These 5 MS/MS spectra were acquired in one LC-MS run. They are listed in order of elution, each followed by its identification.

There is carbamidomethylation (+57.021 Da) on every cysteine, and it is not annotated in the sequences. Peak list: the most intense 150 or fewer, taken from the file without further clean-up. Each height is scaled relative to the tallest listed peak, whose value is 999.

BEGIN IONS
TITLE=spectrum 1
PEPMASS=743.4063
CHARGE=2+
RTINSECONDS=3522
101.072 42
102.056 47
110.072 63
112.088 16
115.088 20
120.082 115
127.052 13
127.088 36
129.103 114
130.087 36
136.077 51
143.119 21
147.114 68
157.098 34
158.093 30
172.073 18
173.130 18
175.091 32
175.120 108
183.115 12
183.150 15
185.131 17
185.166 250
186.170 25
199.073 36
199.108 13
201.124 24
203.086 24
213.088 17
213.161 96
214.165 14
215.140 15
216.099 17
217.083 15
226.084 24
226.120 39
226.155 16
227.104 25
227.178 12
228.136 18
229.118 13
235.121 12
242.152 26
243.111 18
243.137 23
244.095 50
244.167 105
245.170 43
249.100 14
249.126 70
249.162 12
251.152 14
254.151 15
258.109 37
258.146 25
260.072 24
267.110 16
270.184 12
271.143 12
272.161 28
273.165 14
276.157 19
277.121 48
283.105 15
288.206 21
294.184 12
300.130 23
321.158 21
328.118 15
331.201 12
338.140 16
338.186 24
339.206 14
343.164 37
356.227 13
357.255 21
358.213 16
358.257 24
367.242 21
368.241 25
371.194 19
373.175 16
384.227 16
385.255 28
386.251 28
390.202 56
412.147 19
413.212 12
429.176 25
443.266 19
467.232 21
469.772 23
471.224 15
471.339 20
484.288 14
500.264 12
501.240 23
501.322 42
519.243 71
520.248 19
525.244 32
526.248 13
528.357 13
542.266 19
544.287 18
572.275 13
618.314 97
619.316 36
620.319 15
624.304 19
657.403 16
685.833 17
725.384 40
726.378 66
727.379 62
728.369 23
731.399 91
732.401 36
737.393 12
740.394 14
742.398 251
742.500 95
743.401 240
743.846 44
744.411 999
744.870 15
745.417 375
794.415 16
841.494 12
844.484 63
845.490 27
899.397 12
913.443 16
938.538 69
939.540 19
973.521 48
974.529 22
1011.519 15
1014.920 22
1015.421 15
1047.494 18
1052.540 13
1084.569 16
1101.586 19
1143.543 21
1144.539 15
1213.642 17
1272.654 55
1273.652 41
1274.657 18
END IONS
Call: LVGNQEIIVENEK picked at isotope +1
Chance of being right: 99%
Competing matches: n/a
Molecular formula: C64H109N17O23 | Calculated mass: 1483.7882 Da
Ion assignments:
  101.072 Imm-Q
  102.056 Imm-E
  129.103 y1-H2O
  130.087 y1-NH3
  147.114 y1
  185.166 a2
  186.170 a2 isotope
  213.161 b2
  214.165 b2 isotope
  258.146 y2-H2O
  270.184 b3
  271.143 int(VGN)
  276.157 y2
  300.130 int(GNQ)
  343.164 int(VEN)
  371.194 int(QEI)
  373.175 y3-NH3
  384.227 b4
  390.202 y3
  429.176 int(GNQE)
  519.243 y4
  520.248 y4 isotope
  618.314 y5
  619.316 y5 isotope
  620.319 y5 2nd isotope
  624.304 b6-NH3
  731.399 y6
  732.401 y6 isotope
  737.393 b7-NH3
  844.484 y7
  845.490 y7 isotope
  973.521 y8
  974.529 y8 isotope
  1084.569 y9-NH3
  1101.586 y9
  1272.654 y11
  1273.652 y11 isotope
  1274.657 y11 2nd isotope

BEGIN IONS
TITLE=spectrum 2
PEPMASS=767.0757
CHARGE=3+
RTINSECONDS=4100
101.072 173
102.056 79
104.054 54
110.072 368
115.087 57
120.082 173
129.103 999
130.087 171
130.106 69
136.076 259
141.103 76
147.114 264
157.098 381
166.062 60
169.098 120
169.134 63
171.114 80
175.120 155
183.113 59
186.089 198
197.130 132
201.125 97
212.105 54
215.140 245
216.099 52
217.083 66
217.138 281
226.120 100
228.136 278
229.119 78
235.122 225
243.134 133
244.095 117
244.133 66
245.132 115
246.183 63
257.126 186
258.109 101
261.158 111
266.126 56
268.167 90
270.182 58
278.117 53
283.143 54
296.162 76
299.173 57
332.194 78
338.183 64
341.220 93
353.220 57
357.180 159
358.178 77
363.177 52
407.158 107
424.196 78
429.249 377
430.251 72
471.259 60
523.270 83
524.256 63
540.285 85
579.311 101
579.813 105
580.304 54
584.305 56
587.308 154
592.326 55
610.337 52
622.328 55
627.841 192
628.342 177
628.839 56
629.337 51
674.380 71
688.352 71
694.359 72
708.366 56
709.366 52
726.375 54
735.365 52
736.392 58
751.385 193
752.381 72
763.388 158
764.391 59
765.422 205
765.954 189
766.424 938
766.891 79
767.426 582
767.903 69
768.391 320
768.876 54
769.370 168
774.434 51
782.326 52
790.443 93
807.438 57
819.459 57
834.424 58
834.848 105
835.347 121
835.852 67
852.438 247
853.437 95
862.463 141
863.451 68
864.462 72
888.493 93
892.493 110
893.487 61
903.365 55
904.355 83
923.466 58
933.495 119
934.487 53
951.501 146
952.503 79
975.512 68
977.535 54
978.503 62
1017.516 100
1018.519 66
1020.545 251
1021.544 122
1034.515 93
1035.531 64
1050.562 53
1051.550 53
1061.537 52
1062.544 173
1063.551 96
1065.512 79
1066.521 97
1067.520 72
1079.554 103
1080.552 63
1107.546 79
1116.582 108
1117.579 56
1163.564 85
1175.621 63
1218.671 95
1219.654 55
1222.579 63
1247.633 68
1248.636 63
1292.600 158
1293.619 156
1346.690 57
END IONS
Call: GVAADLSHINTPAVVTGHQPANK picked at isotope +2
Chance of being right: 99%
Competing matches: n/a
Molecular formula: C99H161N31O32 | Calculated mass: 2296.1924 Da
Ion assignments:
  101.072 Imm-Q
  110.072 Imm-H
  129.103 a2
  130.087 y1-NH3
  130.106 a2 isotope
  147.114 y1
  157.098 b2
  228.136 b3
  244.133 y2-NH3
  258.109 int(AAD)
  261.158 y2
  268.167 int(PAV)
  270.182 int(AVV)
  283.143 int(PAN)
  299.173 b4
  332.194 y3
  338.183 int(LSH)
  357.180 int(VAAD)
  363.177 int(HQP)
  424.196 int(TGHQ)
  429.249 y4
  430.251 y4 isotope
  540.285 b11^2
  579.813 b12-H2O^2
  580.304 b12-NH3^2
  694.359 y6
  708.366 y14-H2O^2
  751.385 b8
  765.422 y15-NH3^2
  834.424 y8-H2O
  852.438 y8
  853.437 y8 isotope
  862.463 b18-NH3^2
  864.462 b9
  933.495 y9-H2O
  934.487 y9-NH3
  951.501 y9
  952.503 y9 isotope
  978.503 b10
  1035.531 y20^2
  1050.562 y10
  1061.537 b11-H2O
  1062.544 y21-NH3^2
  1079.554 b11
  1080.552 b11 isotope
  1218.671 y12
  1219.654 a13
  1247.633 b13
  1248.636 b13 isotope
  1346.690 b14

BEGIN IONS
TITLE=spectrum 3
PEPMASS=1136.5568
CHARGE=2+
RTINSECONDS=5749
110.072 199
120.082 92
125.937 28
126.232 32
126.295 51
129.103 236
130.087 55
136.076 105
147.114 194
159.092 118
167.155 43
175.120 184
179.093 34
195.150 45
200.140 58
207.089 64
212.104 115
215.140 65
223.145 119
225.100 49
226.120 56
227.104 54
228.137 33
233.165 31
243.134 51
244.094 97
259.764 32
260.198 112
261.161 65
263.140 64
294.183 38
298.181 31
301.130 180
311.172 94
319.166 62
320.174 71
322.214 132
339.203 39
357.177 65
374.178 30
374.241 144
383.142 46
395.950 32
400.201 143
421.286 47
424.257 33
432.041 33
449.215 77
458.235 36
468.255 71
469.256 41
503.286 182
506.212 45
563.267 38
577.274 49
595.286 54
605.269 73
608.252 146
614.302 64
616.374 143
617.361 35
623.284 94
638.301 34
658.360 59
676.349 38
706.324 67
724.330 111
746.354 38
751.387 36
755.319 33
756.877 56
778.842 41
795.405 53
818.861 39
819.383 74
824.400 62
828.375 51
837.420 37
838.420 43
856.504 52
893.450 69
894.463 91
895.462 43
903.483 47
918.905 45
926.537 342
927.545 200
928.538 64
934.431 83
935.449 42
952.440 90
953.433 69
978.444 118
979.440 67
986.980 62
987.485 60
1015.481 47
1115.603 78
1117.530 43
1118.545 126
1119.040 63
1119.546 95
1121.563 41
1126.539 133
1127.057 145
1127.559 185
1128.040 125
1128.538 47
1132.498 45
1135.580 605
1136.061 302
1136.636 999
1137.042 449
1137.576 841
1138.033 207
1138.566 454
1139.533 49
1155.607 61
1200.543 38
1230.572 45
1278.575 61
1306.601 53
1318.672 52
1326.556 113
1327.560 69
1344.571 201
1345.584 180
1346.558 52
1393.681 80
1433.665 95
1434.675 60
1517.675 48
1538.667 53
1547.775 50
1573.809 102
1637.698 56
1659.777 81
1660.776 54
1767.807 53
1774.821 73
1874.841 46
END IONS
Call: ELGADHTLDYNDPNVIENLK picked at isotope +2
Chance of being right: 99%
Competing matches: n/a
Molecular formula: C98H152N26O36 | Calculated mass: 2269.0863 Da
Ion assignments:
  110.072 Imm-H
  129.103 y1-H2O
  130.087 y1-NH3
  136.076 Imm-Y
  147.114 y1
  215.140 a2
  243.134 b2
  244.094 int(GAD)
  260.198 y2
  311.172 int(PNV)
  357.177 int(IEN)
  374.241 y3
  424.257 int(PNVI)
  503.286 y4
  595.286 a6
  605.269 b6-H2O
  616.374 y5
  623.284 b6
  706.324 b7-H2O
  724.330 b7
  818.861 b15-H2O^2
  837.420 b8
  838.420 b8 isotope
  926.537 y8
  927.545 y8 isotope
  934.431 b9-H2O
  952.440 b9
  1126.539 parent-H2O^2
  1127.057 parent-NH3^2
  1127.559 parent-NH3^2 isotope
  1155.607 y10
  1318.672 y11
  1326.556 b12-H2O
  1327.560 b12-H2O isotope
  1344.571 b12
  1345.584 b12 isotope
  1538.667 b14-NH3
  1637.698 b15-NH3
  1767.807 b16

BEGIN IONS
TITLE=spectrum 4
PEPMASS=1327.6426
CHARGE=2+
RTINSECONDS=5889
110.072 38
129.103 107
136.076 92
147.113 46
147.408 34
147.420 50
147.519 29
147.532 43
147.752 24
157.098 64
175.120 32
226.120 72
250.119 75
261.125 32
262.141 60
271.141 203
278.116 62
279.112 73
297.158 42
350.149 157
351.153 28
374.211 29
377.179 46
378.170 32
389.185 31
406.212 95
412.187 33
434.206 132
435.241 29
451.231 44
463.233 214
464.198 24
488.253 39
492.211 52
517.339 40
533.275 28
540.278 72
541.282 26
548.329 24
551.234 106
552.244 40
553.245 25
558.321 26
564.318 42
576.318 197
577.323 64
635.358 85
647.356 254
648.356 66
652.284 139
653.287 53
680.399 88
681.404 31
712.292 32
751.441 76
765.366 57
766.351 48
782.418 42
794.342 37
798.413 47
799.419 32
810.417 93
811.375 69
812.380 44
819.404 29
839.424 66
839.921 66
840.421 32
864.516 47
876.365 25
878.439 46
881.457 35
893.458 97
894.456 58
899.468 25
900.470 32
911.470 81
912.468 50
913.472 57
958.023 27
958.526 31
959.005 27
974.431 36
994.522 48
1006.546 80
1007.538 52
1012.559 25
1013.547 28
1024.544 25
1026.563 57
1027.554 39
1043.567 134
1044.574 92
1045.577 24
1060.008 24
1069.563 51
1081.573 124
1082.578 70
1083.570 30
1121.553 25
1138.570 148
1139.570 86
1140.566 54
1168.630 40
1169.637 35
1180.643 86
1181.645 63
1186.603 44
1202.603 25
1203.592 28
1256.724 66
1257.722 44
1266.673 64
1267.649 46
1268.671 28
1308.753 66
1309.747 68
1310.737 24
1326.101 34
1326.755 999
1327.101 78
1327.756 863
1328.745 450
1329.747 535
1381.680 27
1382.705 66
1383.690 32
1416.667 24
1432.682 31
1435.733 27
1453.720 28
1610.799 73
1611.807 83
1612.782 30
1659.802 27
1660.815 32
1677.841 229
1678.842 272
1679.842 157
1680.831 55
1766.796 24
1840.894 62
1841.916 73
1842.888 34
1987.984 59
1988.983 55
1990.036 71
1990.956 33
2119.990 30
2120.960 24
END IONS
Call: GVNYVDYYPQADKPYLITSSDDK picked at isotope +3
Chance of being right: 99%
Competing matches: n/a
Molecular formula: C120H175N27O41 | Calculated mass: 2650.2439 Da
Ion assignments:
  129.103 a2
  136.076 Imm-Y
  147.113 y1
  157.098 b2
  262.141 y2
  271.141 b3
  297.158 int(PQA)
  374.211 int(PYL)
  378.170 int(YVD)
  389.185 int(YPQ)
  406.212 a4
  412.187 int(PQAD)
  434.206 b4
  464.198 y4
  492.211 int(NYVD)
  533.275 b5
  540.278 int(PQADK)
  541.282 int(PQADK) isotope
  551.234 y5
  552.244 int(YYPQ)
  553.245 int(YYPQ) isotope
  652.284 y6
  653.287 y6 isotope
  765.366 y7
  794.342 b7-NH3
  839.424 y15^2
  839.921 y15^2 isotope
  840.421 y15^2 2nd isotope
  974.431 b8
  1060.008 y18^2
  1138.570 y10
  1139.570 y10 isotope
  1140.566 y10 2nd isotope
  1266.673 y11
  1381.680 y12
  1660.815 y15-NH3
  1677.841 y15
  1678.842 y15 isotope
  1679.842 y15 2nd isotope
  1680.831 y15 3rd isotope
  1840.894 y16

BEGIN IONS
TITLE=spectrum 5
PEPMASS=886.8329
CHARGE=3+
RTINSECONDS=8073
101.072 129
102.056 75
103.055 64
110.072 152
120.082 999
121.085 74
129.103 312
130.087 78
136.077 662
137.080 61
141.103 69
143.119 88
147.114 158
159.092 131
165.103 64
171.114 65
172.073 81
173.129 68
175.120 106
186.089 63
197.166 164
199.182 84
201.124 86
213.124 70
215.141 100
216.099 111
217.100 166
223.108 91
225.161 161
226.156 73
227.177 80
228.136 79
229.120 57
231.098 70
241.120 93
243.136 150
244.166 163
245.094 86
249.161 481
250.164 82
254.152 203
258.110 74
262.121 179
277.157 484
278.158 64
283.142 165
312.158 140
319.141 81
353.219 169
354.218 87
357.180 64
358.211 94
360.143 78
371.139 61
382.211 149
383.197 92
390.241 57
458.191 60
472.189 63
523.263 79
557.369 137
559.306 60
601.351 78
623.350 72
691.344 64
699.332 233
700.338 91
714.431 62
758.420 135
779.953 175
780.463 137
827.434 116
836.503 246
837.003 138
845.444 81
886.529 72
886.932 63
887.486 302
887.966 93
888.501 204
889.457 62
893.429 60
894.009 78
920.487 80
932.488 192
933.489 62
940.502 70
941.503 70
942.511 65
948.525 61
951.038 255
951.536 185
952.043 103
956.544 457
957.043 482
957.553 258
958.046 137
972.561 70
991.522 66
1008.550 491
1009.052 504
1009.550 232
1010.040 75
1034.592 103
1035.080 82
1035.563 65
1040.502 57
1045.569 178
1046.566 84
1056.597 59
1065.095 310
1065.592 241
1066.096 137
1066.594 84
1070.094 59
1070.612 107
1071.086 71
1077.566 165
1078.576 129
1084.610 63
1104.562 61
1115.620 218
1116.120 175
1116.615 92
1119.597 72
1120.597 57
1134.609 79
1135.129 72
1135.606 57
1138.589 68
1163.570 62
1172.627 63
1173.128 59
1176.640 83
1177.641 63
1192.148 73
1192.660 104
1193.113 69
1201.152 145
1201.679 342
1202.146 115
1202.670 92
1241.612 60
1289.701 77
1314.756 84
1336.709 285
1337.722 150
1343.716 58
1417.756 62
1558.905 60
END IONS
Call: YLIEAGVPANVLQLVHLKPEDNPK picked at isotope +1
Chance of being right: 99%
Competing matches: n/a
Molecular formula: C122H197N31O35 | Calculated mass: 2656.4588 Da
Ion assignments:
  101.072 Imm-Q
  102.056 Imm-E
  110.072 Imm-H
  129.103 y1-H2O
  130.087 y1-NH3
  136.077 Imm-Y
  137.080 Imm-Y isotope
  147.114 y1
  226.156 y2-H2O
  228.136 int(AGV)
  244.166 y2
  249.161 a2
  250.164 a2 isotope
  254.152 int(GVP)
  258.110 int(EAG)
  277.157 b2
  278.158 b2 isotope
  283.142 int(PAN)
  357.180 int(EAGV)
  358.211 y3
  382.211 int(VPAN)
  390.241 b3
  623.350 int(PANVLQ)
  699.332 y6
  700.338 y6 isotope
  827.434 y7
  940.502 y8
  941.503 y8 isotope
  942.511 y8 2nd isotope
  956.544 y17^2
  957.043 y17^2 isotope
  957.553 y17^2 2nd isotope
  1034.592 y19^2
  1070.094 y20^2
  1077.566 y9
  1078.576 y9 isotope
  1084.610 b20-NH3^2
  1134.609 y21^2
  1176.640 y10
  1177.641 y10 isotope
  1289.701 y11
  1417.756 y12

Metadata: Sample origin: Candida albicans. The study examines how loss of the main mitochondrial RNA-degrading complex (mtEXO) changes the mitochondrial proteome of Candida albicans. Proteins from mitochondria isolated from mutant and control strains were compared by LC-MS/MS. The digestion used trypsin. For these measurements the instrument was LTQ Orbitrap Elite and fragmentation was done by HCD.